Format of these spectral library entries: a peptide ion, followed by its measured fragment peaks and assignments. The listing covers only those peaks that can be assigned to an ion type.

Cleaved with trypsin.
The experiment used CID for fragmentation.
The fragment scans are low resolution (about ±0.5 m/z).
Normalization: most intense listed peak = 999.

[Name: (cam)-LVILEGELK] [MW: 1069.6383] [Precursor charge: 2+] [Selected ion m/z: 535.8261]
mass/charge | norm. int. | ion
242.07 | 525 | a2
260.07 | 25 | y2
270.11 | 316 | b2
383.23 | 151 | b3
384.38 | 31 | b3 M+1
389.17 | 28 | y3
446.17 | 26 | y4
496.31 | 59 | b4
497.18 | 26 | b4 M+1
575.22 | 68 | y5
576.24 | 29 | y5 M+1
625.27 | 39 | b5
688.33 | 218 | y6
689.32 | 60 | y6 M+1
801.39 | 999 | y7
802.40 | 385 | y7 M+1
900.46 | 29 | y8
//
Conf.: strong, 85%